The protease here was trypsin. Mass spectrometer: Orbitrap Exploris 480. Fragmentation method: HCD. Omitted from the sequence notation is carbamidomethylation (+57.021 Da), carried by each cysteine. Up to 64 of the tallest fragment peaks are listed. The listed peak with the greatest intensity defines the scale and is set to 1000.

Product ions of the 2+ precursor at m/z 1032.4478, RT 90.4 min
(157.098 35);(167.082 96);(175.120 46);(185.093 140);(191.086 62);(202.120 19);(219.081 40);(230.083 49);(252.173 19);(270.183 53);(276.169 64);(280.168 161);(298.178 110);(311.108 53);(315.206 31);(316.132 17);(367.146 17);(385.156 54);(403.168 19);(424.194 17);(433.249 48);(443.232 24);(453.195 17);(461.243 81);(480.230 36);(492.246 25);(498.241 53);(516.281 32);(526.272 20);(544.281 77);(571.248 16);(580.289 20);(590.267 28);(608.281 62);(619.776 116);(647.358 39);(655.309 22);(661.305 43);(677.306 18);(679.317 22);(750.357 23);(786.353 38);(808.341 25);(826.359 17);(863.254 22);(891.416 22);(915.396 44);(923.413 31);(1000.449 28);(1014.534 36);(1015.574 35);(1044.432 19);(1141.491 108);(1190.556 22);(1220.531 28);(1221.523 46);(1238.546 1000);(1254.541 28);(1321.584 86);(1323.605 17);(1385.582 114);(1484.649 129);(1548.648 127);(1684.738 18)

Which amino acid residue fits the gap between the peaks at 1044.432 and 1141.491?
Taking the difference yields 97.059, in agreement with proline (P), residue mass 97.053.

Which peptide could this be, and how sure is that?
  SMPSIYM(ox)PPEEMYSETR | 0.99

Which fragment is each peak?
int(PS-CO) (157.098), int(PS-H2O) (167.082), y1 (175.120), int(PS) (185.093), a2 (191.086), b2 (219.081), y2 (276.169), int(PSI-H2O) (280.168), int(PSI) (298.178), int(YM(ox)) (311.108), b3 (316.132), b4-H2O (385.156), b4 (403.168), int(IYM(ox)) (424.194), int(PSIY) (461.243), y4 (492.246), b5-H2O (498.241), y9 2+ (571.248), int(PSIYM(ox)) (608.281), y10 2+ (619.776), y5 (655.309), b6-H2O (661.305), b6 (679.317), y6 (786.353), b7-H2O (808.341), b7 (826.359), y7 (915.396), b8 (923.413), p-CH4SO 2+ (1000.449), y8 (1044.432), y9 (1141.491), y10-H2O (1220.531), y10-NH3 (1221.523), y10 (1238.546), y11-CH4SO (1321.584), y11 (1385.582), y12-CH4SO (1484.649), y12 (1548.648)